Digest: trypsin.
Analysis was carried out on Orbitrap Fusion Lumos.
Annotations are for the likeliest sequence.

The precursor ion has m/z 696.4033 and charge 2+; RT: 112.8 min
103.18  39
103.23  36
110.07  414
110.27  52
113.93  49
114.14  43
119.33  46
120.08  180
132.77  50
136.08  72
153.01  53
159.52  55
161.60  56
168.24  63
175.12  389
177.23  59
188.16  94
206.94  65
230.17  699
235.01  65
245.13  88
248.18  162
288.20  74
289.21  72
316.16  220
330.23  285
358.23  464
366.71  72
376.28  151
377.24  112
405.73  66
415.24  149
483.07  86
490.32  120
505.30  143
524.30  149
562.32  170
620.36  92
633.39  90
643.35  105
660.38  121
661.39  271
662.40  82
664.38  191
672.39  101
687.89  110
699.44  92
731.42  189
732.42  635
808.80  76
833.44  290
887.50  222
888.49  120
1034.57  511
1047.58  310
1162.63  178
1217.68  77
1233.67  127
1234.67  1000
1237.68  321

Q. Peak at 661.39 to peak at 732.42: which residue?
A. The residue matching the gap of 71.03 is alanine (A), residue mass 71.04.

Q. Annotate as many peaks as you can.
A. 175.12 = y1, 660.38 = y6, 731.42 = y7, 887.50 = y9, 1034.57 = y10, 358.23 = b1, 505.30 = b2, 562.32 = b3, 661.39 = b4, 732.42 = b5, 1047.58 = b8, 1217.68 = b10, 330.23 = a1, 633.39 = a4, 687.89 = parent-NH3^2, 316.16 = internal-APF, 415.24 = internal-VAPF, 120.08 = imm F, 230.17 = intact tag

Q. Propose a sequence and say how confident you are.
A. (+229.16)-QFGVAPFAVAR, probability 0.99

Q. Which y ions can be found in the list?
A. y1, y6, y7, y9 and y10.